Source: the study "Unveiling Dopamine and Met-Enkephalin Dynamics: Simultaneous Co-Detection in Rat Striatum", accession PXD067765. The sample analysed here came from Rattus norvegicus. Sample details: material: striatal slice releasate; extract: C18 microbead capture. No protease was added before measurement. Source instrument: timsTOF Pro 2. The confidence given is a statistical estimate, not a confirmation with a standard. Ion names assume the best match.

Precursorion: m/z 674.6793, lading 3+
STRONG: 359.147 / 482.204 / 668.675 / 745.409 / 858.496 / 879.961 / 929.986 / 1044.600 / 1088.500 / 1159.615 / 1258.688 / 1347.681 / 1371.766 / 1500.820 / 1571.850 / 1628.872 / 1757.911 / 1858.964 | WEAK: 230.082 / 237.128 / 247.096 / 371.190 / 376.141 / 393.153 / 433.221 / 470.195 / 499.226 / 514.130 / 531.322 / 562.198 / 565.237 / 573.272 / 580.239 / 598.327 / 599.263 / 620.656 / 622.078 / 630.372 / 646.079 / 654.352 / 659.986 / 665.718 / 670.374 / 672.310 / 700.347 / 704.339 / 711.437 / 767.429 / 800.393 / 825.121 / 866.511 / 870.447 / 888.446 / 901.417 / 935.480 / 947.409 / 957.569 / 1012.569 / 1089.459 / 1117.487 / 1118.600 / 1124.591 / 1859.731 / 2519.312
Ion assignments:
531.322 → y4
745.409 → y6
858.496 → y7
957.569 → y8
1044.600 → y9
1159.615 → y10
1258.688 → y11
1371.766 → y12
1500.820 → y13
1571.850 → y14
1628.872 → y15
1757.911 → y16
1858.964 → y17
929.986 → y17++
870.447 → y16-H2O++
376.141 → b3-H2O
668.675 → precursor-H2O+++
359.147 → TEGA internal
371.190 → GAEL internal
Ranked matches:
1) YTEGAELVDSVLDVVRKE	0.99
Modified residues: none
Precursor error: -7.7 ppm
Share of listed intensity explained: 65%
Precursor neutral mass: 2021.016 Da
Residues the ladder does not order: D13-V14, V15-E18